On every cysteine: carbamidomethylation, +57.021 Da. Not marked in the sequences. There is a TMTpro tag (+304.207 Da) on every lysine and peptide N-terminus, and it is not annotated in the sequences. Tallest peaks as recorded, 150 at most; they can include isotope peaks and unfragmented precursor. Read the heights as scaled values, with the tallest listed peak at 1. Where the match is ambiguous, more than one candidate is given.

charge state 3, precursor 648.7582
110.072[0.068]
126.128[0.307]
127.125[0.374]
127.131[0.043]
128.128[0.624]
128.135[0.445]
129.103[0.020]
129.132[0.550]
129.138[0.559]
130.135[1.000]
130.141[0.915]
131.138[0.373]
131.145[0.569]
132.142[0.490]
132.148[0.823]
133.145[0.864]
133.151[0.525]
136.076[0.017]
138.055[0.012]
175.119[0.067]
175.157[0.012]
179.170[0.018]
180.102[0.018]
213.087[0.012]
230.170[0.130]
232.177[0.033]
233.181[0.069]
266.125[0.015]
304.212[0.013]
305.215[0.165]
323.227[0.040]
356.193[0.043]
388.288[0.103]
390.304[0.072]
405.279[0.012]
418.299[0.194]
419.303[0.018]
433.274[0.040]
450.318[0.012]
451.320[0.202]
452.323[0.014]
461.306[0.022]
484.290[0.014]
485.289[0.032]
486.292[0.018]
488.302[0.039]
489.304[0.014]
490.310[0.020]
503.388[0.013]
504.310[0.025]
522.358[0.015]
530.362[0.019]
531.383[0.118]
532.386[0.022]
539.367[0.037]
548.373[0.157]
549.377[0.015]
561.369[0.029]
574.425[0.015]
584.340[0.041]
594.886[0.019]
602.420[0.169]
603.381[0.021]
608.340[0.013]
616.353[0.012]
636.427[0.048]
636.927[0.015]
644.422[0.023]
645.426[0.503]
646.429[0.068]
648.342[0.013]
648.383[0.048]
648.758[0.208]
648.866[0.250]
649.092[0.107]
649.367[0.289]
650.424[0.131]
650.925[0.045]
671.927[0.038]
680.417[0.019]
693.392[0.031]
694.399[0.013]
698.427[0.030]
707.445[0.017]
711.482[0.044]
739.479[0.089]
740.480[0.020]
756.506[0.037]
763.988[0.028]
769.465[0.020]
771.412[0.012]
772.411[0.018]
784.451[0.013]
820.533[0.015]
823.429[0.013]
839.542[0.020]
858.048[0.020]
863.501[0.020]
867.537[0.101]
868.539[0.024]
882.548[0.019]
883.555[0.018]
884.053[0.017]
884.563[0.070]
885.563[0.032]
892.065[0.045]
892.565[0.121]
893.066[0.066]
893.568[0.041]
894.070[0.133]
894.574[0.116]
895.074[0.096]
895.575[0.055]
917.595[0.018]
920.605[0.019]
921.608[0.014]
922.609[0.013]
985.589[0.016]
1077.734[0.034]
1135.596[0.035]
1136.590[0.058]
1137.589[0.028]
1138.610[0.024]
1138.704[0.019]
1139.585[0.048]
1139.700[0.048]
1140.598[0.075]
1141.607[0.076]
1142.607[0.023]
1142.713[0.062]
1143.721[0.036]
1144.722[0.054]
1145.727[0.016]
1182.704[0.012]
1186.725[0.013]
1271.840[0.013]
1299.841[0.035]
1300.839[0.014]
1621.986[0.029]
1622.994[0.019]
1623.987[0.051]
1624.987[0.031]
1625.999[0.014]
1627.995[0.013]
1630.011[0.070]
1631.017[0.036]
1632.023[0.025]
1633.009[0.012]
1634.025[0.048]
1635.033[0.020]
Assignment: LLAHQKPPK, probability 99%
Modifications: only the fixed ones
Chemical formula: C72[13C]21H157N17[15N]6O20
Precursor error: +1.3 ppm
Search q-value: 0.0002
Source protein: ATP-dependent 6-phosphofructokinase, liver type (PFKL, P17858)
Species: Homo sapiens
Measured neutral mass: 1943.253 Da
Peaks accounted for:
110.072,immonium H
126.128,reporter ion
127.125,reporter ion
127.131,reporter ion
128.128,reporter ion
128.135,reporter ion
129.132,reporter ion
129.138,reporter ion
130.135,reporter ion
130.141,reporter ion
131.138,reporter ion
131.145,reporter ion
132.142,reporter ion
132.148,reporter ion
133.145,reporter ion
133.151,reporter ion
266.125,internal-HQ
305.215,intact tag
390.304,a1
418.299,b1
419.303,b1 M+1
451.320,y1
452.323,y1 M+1
503.388,a2
530.362,y2-H2O
531.383,b2
532.386,b2 M+1
539.367,y4 2+
548.373,y2
549.377,y2 M+1
561.369,internal-QK
574.425,a3
594.886,y5-NH3 2+
602.420,b3
645.426,y3
646.429,y3 M+1
648.758,prec 3+
649.092,prec 3+ M+1
650.424,b6 2+
650.925,b6 2+ M+1
671.927,y6 2+
698.427,internal-HQK
707.445,y7 2+
711.482,a4
739.479,b4
740.480,b4 M+1
763.988,y8 2+
769.465,internal-AHQK
839.542,a5
867.537,b5
868.539,b5 M+1
1077.734,y4
1271.840,a6
1299.841,b6
1300.839,b6 M+1

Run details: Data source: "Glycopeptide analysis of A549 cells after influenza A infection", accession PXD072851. Experimental condition: organism: Homo sapiens; influenza A virus; strain: A549; material: cells; fraction: F14. Peptides were produced with trypsin as the protease. How were the ions fragmented? By HCD.